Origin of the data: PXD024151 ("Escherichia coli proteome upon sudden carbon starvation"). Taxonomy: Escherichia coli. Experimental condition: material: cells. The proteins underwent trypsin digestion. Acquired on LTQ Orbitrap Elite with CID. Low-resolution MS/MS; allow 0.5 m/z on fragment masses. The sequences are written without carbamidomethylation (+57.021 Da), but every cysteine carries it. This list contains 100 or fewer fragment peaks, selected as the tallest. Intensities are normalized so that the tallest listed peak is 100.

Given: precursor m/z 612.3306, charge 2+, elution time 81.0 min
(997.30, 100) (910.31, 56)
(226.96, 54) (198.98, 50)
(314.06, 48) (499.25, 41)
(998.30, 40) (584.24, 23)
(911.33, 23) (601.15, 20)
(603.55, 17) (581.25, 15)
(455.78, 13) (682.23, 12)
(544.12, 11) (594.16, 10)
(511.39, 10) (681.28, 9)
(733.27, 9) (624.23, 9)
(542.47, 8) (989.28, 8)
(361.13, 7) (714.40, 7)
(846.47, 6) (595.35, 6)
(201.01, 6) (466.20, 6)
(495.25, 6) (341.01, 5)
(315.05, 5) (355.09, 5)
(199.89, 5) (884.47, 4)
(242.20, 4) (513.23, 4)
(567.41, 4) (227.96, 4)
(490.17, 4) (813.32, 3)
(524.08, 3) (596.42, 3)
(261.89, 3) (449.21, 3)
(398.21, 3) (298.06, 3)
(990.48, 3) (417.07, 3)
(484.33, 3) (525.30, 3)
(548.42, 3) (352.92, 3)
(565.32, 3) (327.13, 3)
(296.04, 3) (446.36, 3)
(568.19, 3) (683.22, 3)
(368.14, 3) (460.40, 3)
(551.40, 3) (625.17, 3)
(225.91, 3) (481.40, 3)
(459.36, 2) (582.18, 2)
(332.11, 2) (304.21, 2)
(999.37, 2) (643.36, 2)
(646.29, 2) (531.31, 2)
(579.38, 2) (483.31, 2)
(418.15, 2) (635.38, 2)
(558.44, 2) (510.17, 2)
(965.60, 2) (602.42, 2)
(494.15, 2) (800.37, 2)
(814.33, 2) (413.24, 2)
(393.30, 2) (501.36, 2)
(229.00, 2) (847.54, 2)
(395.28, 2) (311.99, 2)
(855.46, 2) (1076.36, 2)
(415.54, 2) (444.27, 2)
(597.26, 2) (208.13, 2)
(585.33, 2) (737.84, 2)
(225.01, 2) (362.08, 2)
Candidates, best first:
- IISPMTGYVSR (confident, 99%)
Elemental formula: C54H90N14O16S | Theoretical neutral mass: 1222.6380 Da | Precursor error: +7.1 ppm | Share of listed intensity explained: 58% | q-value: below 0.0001 | Protein's organism: Escherichia coli | Measured neutral mass: 1222.647 Da
Identified fragments:
- y9, 997.30
- y8, 910.31
- b2, 226.96
- a2, 198.98
- b3, 314.06
- y9(2+), 499.25
- y9 M+1, 998.30
- y8 M+1, 911.33
- y5, 581.25
- y8(2+), 455.78
- y6, 682.23
- y3, 361.13
- y7, 813.32
- b3-H2O, 296.04
- y6 M+1, 683.22
- y5 M+1, 582.18
- b6, 643.36
- y7 M+1, 814.33
- y3 M+1, 362.08